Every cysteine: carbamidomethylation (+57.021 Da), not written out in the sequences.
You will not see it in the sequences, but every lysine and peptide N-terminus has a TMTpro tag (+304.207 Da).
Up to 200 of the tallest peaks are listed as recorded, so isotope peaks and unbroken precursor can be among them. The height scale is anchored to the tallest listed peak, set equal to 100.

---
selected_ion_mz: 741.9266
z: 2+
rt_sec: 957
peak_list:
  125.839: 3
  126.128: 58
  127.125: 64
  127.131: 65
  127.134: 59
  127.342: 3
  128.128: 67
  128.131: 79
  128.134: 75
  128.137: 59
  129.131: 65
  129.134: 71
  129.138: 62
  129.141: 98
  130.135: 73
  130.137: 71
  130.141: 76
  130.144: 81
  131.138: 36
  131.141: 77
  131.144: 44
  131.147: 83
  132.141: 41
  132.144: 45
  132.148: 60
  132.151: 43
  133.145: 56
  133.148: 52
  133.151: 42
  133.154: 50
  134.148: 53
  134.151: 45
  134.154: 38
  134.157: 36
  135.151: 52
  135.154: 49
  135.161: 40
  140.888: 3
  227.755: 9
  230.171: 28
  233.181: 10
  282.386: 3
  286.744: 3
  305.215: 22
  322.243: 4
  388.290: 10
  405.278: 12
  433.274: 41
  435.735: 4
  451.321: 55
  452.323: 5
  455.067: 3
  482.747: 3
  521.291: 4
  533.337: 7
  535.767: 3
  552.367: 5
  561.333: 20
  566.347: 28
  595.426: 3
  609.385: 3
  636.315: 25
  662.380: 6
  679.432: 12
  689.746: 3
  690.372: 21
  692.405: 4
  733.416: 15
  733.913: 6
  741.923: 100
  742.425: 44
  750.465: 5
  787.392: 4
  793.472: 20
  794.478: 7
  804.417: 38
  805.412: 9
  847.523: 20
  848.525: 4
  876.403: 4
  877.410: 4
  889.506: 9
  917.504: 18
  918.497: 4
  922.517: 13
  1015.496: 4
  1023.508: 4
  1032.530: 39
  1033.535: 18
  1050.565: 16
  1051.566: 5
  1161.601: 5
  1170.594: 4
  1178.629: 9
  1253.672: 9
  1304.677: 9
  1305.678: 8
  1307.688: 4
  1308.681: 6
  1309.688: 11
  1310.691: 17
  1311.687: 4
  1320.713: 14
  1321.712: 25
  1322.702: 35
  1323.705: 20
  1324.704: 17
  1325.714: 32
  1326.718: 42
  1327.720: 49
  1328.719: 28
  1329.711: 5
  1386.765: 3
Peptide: QQENIDK
P(correct): 99%
Also possible: none
Modified residues: only the fixed ones
Elemental formula: C51[13C]14H109N13[15N]4O21
Monoisotopic mass: 1481.8335 Da
Share of listed intensity explained: 82%
Protein's organism: Homo sapiens
Peak labels: 451.321 is y1; 566.347 is y2; 679.432 is y3; 793.472 is y4; 922.517 is y5; 433.274 is b1; 561.333 is b2; 690.372 is b3; 804.417 is b4; 917.504 is b5; 1032.530 is b6; 787.392 is b4-17; 1015.496 is b6-17; 405.278 is a1; 533.337 is a2; 662.380 is a3; 889.506 is a5; 733.416 is prec-17(2+); 741.923 is prec(2+); 305.215 is whole tag; 126.128 is tag reporter; 127.125 is tag reporter; 127.131 is tag reporter; 127.134 is tag reporter; 128.128 is tag reporter; 128.131 is tag reporter; 128.134 is tag reporter; 128.137 is tag reporter; 129.131 is tag reporter; 129.134 is tag reporter; 129.138 is tag reporter; 129.141 is tag reporter; 130.135 is tag reporter; 130.137 is tag reporter; 130.141 is tag reporter; 130.144 is tag reporter; 131.138 is tag reporter; 131.141 is tag reporter; 131.144 is tag reporter; 131.147 is tag reporter; 132.141 is tag reporter; 132.144 is tag reporter; 132.148 is tag reporter; 132.151 is tag reporter; 133.145 is tag reporter; 133.148 is tag reporter; 133.151 is tag reporter; 133.154 is tag reporter; 134.148 is tag reporter; 134.151 is tag reporter; 134.154 is tag reporter; 134.157 is tag reporter; 135.151 is tag reporter; 135.154 is tag reporter; 135.161 is tag reporter; 452.323 is y1 isotope; 733.913 is prec-17(2+) isotope; 742.425 is prec(2+) isotope; 794.478 is y4 isotope; 1033.535 is b6 isotope

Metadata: Sample source (organism): Homo sapiens. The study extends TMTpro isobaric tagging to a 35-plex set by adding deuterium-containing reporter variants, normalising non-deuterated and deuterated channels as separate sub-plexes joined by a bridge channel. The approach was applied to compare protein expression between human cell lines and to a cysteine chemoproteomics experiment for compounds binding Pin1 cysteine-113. Sample conditions: material: cells. The proteins had been digested by trypsin. Fragmentation by HCD.